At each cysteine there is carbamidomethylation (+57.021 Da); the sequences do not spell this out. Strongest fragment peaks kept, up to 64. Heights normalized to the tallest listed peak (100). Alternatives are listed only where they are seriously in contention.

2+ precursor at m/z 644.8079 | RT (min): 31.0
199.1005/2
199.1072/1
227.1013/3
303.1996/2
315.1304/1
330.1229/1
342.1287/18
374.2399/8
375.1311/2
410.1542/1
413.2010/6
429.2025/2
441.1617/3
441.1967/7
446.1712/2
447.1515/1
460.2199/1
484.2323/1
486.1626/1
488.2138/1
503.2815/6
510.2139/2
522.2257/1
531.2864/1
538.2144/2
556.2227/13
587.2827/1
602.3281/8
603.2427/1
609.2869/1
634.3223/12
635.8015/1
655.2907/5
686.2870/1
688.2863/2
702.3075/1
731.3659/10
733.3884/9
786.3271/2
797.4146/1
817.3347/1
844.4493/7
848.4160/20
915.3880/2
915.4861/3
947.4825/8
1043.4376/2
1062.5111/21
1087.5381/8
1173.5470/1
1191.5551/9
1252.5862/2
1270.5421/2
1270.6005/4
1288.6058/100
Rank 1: PEDVDVMEAGVK
Confidence: 99%
Lower-ranked matches: -
Molecular formula: C54H89N13O21S | Precursor mass error: -0.3 ppm | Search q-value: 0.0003 | From protein: TonB-dependent receptor (CCNA_01042, A0A0H3C705) | Residues: 604-615 | Taxon: Caulobacter vibrioides | Specificity: one end was not made by the enzyme
Assigned peaks:
mz,ion
1288.6058,precursor
1062.5111,y(10)
848.4160,y(8)
342.1287,b(3)
556.2227,b(5)
634.3223,y(6)
1191.5551,y(11)
733.3884,y(7)
947.4825,y(9)
374.2399,y(4)
441.1967,b(4)
413.2010,a(4)
503.2815,y(5)
655.2907,b(6)
227.1013,b(2)
303.1996,y(3)
538.2144,b(5)-H2O
1043.4376,b(10)
786.3271,b(7)
1173.5470,y(11)-H2O
635.8015,precursor-H2O^2
199.1072,a(2)

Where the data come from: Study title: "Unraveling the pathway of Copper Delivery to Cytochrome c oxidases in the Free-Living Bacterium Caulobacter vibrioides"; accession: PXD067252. Sample source (organism): Caulobacter vibrioides NA1000. Experimental condition: strain: NA1000; material: whole cells. Cleavage enzyme: trypsin. Mass spectrometer used: timsTOF Pro.